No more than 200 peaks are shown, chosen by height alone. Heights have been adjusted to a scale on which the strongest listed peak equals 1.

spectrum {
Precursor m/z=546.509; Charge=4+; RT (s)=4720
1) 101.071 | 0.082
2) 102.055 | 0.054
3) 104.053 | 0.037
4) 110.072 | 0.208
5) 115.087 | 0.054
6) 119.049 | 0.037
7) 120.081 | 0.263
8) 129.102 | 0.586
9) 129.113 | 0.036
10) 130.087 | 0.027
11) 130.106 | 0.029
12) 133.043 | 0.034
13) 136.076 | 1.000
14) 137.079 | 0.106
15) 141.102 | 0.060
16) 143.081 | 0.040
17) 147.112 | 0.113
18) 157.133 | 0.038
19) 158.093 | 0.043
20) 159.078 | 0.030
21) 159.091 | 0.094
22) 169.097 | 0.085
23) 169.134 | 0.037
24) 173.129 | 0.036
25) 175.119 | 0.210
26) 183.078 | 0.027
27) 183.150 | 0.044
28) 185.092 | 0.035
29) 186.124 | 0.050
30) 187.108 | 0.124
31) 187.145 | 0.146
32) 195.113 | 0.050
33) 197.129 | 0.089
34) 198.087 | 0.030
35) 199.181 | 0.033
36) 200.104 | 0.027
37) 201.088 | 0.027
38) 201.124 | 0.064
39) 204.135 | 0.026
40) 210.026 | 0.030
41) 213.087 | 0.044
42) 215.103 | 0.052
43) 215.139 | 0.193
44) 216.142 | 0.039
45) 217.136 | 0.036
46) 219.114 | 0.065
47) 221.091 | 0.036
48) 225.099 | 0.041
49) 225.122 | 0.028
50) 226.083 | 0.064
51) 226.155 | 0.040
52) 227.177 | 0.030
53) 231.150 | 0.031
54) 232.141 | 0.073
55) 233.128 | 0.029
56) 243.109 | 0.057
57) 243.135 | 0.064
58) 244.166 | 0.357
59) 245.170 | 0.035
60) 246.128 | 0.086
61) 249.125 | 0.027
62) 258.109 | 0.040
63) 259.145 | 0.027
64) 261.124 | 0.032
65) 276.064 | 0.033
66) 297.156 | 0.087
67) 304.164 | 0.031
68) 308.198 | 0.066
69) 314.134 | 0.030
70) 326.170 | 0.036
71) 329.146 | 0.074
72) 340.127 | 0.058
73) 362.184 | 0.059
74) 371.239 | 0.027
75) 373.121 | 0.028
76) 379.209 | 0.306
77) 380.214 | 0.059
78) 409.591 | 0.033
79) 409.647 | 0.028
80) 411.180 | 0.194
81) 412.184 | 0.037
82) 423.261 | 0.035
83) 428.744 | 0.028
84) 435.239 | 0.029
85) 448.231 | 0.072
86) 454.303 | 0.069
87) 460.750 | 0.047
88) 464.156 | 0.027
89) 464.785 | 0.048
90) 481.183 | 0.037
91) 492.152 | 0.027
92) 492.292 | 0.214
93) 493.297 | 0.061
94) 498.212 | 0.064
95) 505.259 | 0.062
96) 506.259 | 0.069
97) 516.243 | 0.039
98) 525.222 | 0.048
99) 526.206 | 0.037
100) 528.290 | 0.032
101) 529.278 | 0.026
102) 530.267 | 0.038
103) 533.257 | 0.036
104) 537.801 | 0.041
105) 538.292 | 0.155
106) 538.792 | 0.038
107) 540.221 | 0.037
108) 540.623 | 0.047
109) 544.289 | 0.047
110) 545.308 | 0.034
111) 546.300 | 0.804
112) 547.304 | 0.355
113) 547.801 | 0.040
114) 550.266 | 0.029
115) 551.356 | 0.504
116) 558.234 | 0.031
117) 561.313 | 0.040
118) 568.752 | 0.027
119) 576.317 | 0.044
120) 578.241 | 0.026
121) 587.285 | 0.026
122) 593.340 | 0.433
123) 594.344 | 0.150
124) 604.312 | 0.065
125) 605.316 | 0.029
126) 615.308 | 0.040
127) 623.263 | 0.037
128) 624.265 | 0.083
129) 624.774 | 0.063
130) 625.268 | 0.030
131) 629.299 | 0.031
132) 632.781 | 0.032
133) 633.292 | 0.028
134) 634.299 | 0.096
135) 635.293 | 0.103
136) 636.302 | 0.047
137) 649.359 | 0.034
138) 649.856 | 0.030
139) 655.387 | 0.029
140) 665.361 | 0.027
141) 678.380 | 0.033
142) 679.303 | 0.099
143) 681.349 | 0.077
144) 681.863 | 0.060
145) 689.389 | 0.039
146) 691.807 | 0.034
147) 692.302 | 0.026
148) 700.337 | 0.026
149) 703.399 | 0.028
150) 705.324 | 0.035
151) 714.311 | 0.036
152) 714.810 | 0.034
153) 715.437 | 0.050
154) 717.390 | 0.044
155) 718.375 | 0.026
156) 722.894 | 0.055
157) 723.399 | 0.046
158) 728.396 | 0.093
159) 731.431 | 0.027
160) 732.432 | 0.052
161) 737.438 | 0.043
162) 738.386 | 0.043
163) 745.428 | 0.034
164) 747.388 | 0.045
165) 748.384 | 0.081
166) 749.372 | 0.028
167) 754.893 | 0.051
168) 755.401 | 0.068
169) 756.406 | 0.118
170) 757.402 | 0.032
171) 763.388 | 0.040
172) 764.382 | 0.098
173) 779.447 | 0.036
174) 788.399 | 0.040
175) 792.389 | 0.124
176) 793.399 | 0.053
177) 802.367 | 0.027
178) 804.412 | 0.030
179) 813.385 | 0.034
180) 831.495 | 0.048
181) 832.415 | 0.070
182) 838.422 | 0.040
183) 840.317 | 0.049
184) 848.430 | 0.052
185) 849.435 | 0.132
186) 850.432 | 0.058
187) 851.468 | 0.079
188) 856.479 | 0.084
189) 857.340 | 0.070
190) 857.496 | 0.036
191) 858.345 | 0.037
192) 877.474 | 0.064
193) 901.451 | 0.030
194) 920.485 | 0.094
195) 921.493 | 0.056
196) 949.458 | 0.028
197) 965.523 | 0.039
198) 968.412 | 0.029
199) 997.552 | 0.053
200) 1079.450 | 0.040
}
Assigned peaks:
y1 +R	175.119
y2 +G	232.141
y3 +F	379.209
y4 +L	492.292
y5 +T	593.340
y6 +Y	756.406
b3 +C[Carbamidomethyl]IH	411.180
b5 +PD	623.263
b7 +C[Carbamidomethyl]G	840.317
b8 +K	968.412
b10++ +PA	568.752
b11++ +Q	632.781
b12++ +Y	714.311
y1-NH3	158.093
y3-NH3	362.184
y5-NH3	576.317
y6-H2O	738.386
y7-H2O	901.451
b11-NH3++	624.265
a1	133.043
a2	246.128
internal PAQ	297.156
internal PDC[Carbamidomethyl]GK	558.234
imm. Q	101.071
imm. H	110.072
imm. F	120.081
imm. R	129.113
imm. Y	136.076
imm. Y M+1	137.079
y3 M+1	380.214
b3 M+1	412.184
y4 M+1	493.297
y5 M+1	594.344
b12++ M+1	714.810
y6 M+1	757.402
Possible peptides:
1. C[Carbamidomethyl]IHPDC[Carbamidomethyl]GKPAQYYTLFGR | very likely
Modified residues: carbamidomethylation on C1 and carbamidomethylation on C6; Formula: C97H143N27O27S2; Calculated mass: 2182.0088 Da; Explained intensity: 29%; Backbone bonds with an ion: 12 of 17; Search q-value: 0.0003; Source protein: proline--tRNA ligase (DPMN_099582, A0A9D4LEA6); Observed mass: 2182.007 Da; Order not shown by the fragments: C1-H3, P4-D5, C6-G7, P9-A10
Likely also present: QNNWPPLPK (2+, m/z 547.29): y1 147.112, b2 243.109, y2 244.166, y4 454.303, y5 551.356, y6 737.438, y8 965.523

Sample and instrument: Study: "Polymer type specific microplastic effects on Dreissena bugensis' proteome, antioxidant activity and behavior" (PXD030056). Sample: Dreissena rostriformis bugensis. Digestive gland lysed in urea/thiourea/CHAPS buffer, sonicated, reduced, alkylated and trypsin-digested in solution; nano-LC on PepMap C18 (50 cm) with 170 min gradient; Q Exactive HF-X data-dependent acquisition, top 15. Experimental condition: material: digestive gland. The proteins had been digested by trypsin. For these measurements the instrument was Q Exactive HF-X.